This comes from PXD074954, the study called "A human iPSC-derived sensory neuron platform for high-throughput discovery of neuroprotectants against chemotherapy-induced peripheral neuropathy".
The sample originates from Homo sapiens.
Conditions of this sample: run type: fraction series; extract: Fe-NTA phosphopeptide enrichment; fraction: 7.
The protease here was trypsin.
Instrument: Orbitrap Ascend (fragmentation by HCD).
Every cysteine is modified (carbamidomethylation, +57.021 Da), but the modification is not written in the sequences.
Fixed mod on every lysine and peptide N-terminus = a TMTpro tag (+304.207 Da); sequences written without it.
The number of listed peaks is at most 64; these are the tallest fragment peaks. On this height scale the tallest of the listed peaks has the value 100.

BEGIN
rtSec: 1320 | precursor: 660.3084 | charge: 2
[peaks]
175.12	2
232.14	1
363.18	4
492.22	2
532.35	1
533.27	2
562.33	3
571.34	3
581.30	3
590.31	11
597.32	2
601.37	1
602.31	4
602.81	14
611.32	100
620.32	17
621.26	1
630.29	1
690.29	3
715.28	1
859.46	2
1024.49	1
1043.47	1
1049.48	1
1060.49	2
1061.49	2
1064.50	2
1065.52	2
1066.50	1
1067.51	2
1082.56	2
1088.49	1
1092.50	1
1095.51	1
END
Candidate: ARS(ph)EEMGR (prob. 0.99)
Modifications: phosphorylation on S3
Molecular formula: C43[13C]7H88N15[15N]2O20PS
Explained intensity: 59%
Protein match: Ubiquitin carboxyl-terminal hydrolase 8 (USP8, P40818)
Precursor neutral mass: 1318.602 Da
Order not shown by the fragments: A1-R2
Fragment matches: 175.12: y1 +R; 232.14: y2 +G; 363.18: y3 +M; 492.22: y4 +E; 621.26: y5 +E; 532.35: b2 +AR; 690.29: y6-H3PO4; 601.37: b3-H3PO4; 859.46: b5-H3PO4; 611.32: precursor-H3PO4(2+)